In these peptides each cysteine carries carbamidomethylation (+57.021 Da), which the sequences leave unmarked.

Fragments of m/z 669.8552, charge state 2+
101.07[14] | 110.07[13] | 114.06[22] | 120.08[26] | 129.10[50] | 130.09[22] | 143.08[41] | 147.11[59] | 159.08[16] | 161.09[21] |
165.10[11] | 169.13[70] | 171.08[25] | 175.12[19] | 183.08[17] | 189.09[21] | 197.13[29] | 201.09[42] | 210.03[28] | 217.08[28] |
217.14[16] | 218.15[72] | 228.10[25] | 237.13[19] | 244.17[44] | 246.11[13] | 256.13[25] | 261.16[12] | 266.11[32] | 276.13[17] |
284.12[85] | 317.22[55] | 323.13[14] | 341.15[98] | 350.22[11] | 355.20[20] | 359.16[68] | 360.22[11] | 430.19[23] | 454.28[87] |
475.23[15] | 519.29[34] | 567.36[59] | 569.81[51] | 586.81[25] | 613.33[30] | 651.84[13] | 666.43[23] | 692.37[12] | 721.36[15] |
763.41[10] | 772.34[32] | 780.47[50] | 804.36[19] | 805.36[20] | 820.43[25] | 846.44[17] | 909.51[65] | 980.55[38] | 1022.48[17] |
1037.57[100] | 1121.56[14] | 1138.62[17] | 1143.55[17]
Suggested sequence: [+42.0106]-ASTGAENVLHVAK
Confidence: 99%
Modified residues: acetylation on the N-terminus
Share of listed intensity explained: 68%
Bond coverage: 12 of 12
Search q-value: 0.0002
Protein: Galactokinase (PLOB_00005514, A0ABN8QF69)
Location: 2-14
Precursor neutral mass: 1337.696 Da
Fragment matches:
  110.07 immonium H
  114.06 b1
  129.10 y1-H2O
  130.09 y1-NH3
  147.11 y1
  159.08 internal-TG
  161.09 internal-ST-CO
  171.08 internal-ST-H2O
  183.08 b2-H2O
  189.09 internal-ST
  201.09 b2
  218.15 y2
  228.10 internal-STG-H2O
  237.13 internal-HV
  246.11 internal-STG
  284.12 b3-H2O
  317.22 y3
  341.15 b4-H2O
  350.22 internal-VLH
  359.16 b4
  430.19 b5
  454.28 y4
  519.29 y10(2+)
  567.36 y5
  569.81 y11(2+)
  613.33 y12(2+)
  666.43 y6
  772.34 b8
  780.47 y7
  909.51 y8
  980.55 y9
  1022.48 b10
  1037.57 y10
  1121.56 b11
  1138.62 y11

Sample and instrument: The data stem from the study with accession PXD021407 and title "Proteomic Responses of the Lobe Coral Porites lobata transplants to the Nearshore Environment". Species: Porites lobata. For digestion, trypsin was used. Instrument and fragmentation method: Q Exactive, HCD.